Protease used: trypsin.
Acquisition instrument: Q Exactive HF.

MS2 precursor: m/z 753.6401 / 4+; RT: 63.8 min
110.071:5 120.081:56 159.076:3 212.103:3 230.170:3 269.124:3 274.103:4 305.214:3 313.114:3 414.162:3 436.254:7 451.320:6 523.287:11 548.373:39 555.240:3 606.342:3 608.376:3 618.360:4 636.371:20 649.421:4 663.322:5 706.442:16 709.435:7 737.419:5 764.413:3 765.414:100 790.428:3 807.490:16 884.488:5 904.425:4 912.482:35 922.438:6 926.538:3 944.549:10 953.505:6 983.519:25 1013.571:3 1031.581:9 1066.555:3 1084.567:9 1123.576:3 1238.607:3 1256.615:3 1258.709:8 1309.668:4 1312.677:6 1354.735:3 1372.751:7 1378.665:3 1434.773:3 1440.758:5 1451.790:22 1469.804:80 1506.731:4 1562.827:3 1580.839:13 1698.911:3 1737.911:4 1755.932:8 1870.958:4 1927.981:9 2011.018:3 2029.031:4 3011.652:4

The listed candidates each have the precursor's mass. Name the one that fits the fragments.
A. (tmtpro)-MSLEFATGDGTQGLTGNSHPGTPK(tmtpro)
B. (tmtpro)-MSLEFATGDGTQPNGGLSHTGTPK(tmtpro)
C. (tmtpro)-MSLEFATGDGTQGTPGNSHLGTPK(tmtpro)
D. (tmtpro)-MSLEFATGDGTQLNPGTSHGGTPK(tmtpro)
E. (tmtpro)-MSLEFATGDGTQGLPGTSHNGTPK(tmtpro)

The answer is B, (tmtpro)-MSLEFATGDGTQPNGGLSHTGTPK(tmtpro).

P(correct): 99%
Labelled peaks:
110.07 → Imm-H
120.08 → Imm-F
159.08 → int. TG
212.10 → int. PN
269.12 → int. PNG
274.10 → int. TGD
305.21 → tag ion
436.25 → b1
451.32 → y1
523.29 → b2
548.37 → y2
608.38 → a3
618.36 → b3-H2O
636.37 → b3
649.42 → y3
706.44 → y4
737.42 → a4
765.41 → b4
790.43 → y13-H2O++
807.49 → y5
884.49 → a5
912.48 → b5
926.54 → y6-H2O
944.55 → y6
983.52 → b6
1013.57 → y7-H2O
1031.58 → y7
1066.56 → b7-H2O
1084.57 → b7
1123.58 → b8-H2O
1238.61 → b9-H2O
1256.62 → b9
1258.71 → y10
1354.74 → y11-H2O
1372.75 → y11
1451.79 → y12-H2O
1469.80 → y12
1580.84 → y13-NH3
1698.91 → y14
1737.91 → y15-H2O
1755.93 → y15
1870.96 → y16
1927.98 → y17
2011.02 → y18-H2O
2029.03 → y18